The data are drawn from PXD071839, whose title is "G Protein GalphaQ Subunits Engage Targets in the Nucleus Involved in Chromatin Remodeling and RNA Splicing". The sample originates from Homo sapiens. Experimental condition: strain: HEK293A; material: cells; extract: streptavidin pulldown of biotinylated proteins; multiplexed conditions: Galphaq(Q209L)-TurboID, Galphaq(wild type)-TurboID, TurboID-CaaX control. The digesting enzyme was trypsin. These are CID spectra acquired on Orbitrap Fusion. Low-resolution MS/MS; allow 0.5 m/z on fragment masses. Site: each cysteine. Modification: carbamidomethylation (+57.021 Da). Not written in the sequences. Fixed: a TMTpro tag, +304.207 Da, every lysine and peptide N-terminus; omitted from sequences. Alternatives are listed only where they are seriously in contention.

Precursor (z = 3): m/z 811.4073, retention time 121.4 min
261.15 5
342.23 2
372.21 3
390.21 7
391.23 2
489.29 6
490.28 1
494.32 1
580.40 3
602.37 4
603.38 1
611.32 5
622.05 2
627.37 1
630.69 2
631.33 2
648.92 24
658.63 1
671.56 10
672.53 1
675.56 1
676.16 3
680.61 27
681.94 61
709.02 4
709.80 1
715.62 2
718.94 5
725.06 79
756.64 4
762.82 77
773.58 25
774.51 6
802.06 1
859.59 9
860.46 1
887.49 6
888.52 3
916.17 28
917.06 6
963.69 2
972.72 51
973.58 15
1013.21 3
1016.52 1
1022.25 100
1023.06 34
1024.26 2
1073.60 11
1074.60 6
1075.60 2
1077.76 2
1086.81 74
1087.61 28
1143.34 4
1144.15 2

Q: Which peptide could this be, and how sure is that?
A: SVHCQAGDTVGEGDLLVELE, probability 99%

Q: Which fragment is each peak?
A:
261.15,y2
390.21,y3
489.29,y4
602.37,y5
887.49,y8
1073.60,y10
580.40,b8^2+
680.61,b10^2+
709.02,b11^2+
773.58,b12^2+
859.59,b14^2+
916.17,b15^2+
972.72,b16^2+
1022.25,b17^2+
1086.81,b18^2+
1143.34,b19^2+
372.21,y3-H2O
671.56,b10-H2O^2+
1013.21,b17-H2O^2+
391.23,y3 isotope
490.28,y4 isotope
603.38,y5 isotope
1074.60,y10 isotope

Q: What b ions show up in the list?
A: b8, b10, b11, b12, b14, b15, b16, b17, b18 and b19.